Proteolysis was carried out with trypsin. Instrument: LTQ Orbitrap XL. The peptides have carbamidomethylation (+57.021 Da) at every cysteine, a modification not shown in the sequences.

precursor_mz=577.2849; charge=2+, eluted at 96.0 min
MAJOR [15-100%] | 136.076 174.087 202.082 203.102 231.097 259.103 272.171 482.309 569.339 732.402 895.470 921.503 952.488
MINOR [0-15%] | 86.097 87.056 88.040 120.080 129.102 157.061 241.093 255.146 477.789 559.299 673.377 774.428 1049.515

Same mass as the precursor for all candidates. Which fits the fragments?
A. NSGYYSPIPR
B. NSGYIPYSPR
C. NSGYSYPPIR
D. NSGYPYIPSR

NSGYYSPIPR, choice A. Matched b and y ion counts: 8 for A, 6 for B, 6 for C and 5 for D.

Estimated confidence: confident, 99%
Peak assignments:
- 86.10: immonium L/I
- 87.06: a1
- 136.08: immonium Y
- 174.09: a2
- 202.08: b2
- 241.09: b3-H2O
- 255.15: y2-NH3
- 259.10: b3
- 272.17: y2
- 482.31: y4
- 569.34: y5
- 732.40: y6
- 895.47: y7
- 952.49: y8